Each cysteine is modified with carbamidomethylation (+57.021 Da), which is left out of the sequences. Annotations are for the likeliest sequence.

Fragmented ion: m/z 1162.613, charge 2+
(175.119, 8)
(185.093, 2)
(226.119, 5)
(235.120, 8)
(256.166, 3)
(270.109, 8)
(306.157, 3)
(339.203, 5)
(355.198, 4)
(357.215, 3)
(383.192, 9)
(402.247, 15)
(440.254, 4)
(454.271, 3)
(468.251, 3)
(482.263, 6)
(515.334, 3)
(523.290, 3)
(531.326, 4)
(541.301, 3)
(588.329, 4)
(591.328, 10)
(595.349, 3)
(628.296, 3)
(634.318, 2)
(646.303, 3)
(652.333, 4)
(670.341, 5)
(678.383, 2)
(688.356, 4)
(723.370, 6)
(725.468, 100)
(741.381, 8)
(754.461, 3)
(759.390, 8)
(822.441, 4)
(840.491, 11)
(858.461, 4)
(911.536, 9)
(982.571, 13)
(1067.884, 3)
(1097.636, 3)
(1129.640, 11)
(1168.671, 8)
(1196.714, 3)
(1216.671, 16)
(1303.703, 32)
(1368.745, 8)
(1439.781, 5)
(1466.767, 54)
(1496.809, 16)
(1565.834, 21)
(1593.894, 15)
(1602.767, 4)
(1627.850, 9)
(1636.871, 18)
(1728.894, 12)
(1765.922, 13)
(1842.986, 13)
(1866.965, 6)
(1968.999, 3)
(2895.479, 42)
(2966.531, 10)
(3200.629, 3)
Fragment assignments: 725.468 [y7]; 1466.767 [y14]; 1303.703 [y13]; 1565.834 [y15]; 1636.871 [y16]; 1216.671 [y12]; 402.247 [y4]; 1765.922 [y17]; 982.571 [y10]; 1129.640 [y11]; 840.491 [y8]; 911.536 [y9]; 741.381 [b8-H2O]; 759.390 [b8]; 175.119 [y1]; 1866.965 [y18]; 670.341 [b7-H2O]; 339.203 [b4-H2O]; 858.461 [b9]; 688.356 [b7]; 440.254 [b5-H2O]; 357.215 [b4]; 515.334 [y5]; 256.166 [b3]; 541.301 [b6-H2O]
What it could be: {"AALTTTEAVYSSFAADPLIGGLR": "near certain, 99%"}
Mods: none; Elemental formula: C104H166N26O34; Bonds covered: 17 of 22; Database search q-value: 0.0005; Protein match: L-Lysine-8-amino-7-oxononanoate aminotransferase (bioK, A0ABY3ZE00); Location: 303-325; Residues the ladder does not order: A1-L3, P17-L18, G20-L22

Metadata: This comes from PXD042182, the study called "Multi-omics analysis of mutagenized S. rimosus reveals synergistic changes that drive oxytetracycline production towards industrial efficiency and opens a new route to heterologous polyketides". Sample origin: Streptomyces rimosus subsp. rimosus. Experimental condition: material: cells. Digestion of the proteins employed trypsin. The measurements were made on Q Exactive HF. Fragment m/z values are singly charged equivalents where a charge could be assigned, and as recorded otherwise.